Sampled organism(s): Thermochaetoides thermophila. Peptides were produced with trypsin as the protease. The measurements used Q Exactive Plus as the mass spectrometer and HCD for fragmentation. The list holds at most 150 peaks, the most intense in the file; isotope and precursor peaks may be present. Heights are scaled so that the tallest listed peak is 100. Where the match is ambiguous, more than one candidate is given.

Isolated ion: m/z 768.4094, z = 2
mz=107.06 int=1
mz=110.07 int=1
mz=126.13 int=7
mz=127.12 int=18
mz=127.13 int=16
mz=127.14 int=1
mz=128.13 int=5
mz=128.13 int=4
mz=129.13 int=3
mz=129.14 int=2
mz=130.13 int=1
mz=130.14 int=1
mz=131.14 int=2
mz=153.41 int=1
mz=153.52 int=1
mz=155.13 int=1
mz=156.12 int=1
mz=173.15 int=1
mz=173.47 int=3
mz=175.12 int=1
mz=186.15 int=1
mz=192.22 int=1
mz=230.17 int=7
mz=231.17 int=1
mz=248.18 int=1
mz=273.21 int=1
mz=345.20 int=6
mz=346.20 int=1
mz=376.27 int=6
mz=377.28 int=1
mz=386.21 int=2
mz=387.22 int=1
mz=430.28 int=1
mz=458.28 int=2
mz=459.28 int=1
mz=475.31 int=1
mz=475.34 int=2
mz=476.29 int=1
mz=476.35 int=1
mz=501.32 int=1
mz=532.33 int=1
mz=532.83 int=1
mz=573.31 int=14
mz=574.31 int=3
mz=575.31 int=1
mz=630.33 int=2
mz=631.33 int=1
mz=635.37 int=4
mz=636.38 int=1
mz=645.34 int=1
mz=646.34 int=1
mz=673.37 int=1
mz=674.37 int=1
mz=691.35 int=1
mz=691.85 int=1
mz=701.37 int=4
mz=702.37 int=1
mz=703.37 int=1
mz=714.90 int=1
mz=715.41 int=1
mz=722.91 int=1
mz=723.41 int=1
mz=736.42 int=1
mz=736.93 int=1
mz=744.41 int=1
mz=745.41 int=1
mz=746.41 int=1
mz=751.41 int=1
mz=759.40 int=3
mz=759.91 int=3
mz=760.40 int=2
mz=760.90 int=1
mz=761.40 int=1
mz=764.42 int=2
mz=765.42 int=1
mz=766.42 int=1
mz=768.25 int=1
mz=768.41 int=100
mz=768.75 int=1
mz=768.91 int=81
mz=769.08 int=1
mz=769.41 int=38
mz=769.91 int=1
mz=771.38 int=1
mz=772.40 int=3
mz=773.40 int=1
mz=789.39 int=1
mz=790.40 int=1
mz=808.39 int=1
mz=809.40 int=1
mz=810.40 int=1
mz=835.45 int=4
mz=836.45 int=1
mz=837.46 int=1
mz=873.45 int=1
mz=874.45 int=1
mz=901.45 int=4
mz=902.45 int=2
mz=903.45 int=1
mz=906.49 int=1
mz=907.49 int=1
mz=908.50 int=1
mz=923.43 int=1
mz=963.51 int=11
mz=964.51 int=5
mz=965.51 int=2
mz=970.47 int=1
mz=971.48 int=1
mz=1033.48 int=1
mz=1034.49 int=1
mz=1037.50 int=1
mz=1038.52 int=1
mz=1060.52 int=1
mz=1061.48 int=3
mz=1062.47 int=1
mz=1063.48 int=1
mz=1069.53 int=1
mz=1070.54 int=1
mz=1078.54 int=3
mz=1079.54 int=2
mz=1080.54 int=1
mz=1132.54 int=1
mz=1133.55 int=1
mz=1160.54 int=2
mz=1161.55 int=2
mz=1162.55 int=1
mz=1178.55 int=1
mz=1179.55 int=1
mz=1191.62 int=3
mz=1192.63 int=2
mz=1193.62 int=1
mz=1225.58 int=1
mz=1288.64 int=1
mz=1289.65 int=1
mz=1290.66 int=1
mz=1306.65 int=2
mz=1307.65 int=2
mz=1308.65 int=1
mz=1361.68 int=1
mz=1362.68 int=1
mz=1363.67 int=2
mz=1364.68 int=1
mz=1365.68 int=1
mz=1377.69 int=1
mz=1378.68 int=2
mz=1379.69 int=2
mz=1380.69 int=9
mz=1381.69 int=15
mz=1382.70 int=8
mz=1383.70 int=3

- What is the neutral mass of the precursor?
  With 1.00728 as the proton mass, (m/z − 1.00728) × 2 = 1534.804 Da.

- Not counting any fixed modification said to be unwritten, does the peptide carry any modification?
  Yes. Present: a TMT 6/10/11-plex tag on the N-terminus, carbamidomethylation on C8 and a TMT 6/10/11-plex tag on K10.

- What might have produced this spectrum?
  1. [+229.1629]-DLDGAAEC[+57.0215]VK[+229.1629] | 99%

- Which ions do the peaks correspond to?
  376.27 [y1+], 475.34 [y2+], 635.37 [y3+], 764.42 [y4+], 835.45 [y5+], 906.49 [y6+], 963.51 [y7+], 1078.54 [y8+], 1191.62 [y9+], 345.20 [b1+], 458.28 [b2+], 573.31 [b3+], 630.33 [b4+], 701.37 [b5+], 772.40 [b6+], 901.45 [b7+], 1061.48 [b8+], 1160.54 [b9+], 1060.52 [y8-H2O+], 430.28 [a2+], 673.37 [a5+], 744.41 [a6+], 873.45 [a7+], 1033.48 [a8+], 1132.54 [a9+], 759.40 [p-H2O++], 768.41 [p++], 230.17 [cleaved tag], 126.13 [reporter], 127.12 [reporter], 127.13 [reporter], 127.14 [reporter], 128.13 [reporter], 128.13 [reporter], 129.13 [reporter], 129.14 [reporter], 130.13 [reporter], 130.14 [reporter], 131.14 [reporter], 231.17 [cleaved tag 13C], 346.20 [b1+ 13C], 377.28 [y1+ 13C], 459.28 [b2+ 13C], 476.35 [y2+ 13C], 574.31 [b3+ 13C], 575.31 [b3+ 13C2], 631.33 [b4+ 13C], 636.38 [y3+ 13C], 674.37 [a5+ 13C], 702.37 [b5+ 13C], 703.37 [b5+ 13C2], 759.91 [p-H2O++ 13C], 760.40 [p-H2O++ 13C2], 765.42 [y4+ 13C], 766.42 [y4+ 13C2], 768.91 [p++ 13C], 769.41 [p++ 13C2], 769.91 [p++ 13C3], 773.40 [b6+ 13C], 836.45 [y5+ 13C], 837.46 [y5+ 13C2], 874.45 [a7+ 13C], 902.45 [b7+ 13C], 903.45 [b7+ 13C2], 907.49 [y6+ 13C], 908.50 [y6+ 13C2], 964.51 [y7+ 13C], 965.51 [y7+ 13C2], 1034.49 [a8+ 13C], 1062.47 [b8+ 13C], 1063.48 [b8+ 13C2], 1079.54 [y8+ 13C], 1080.54 [y8+ 13C2], 1133.55 [a9+ 13C], 1161.55 [b9+ 13C], 1162.55 [b9+ 13C2], 1192.63 [y9+ 13C], 1193.62 [y9+ 13C2]

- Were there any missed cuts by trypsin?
  None were missed.

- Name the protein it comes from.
  Infection structure specific protein (CTHT_0035400, G0S6S2, Chaetomium thermophilum), residues 51 to 60.

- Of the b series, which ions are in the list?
  b1, b2, b3, b4, b5, b6, b7, b8 and b9.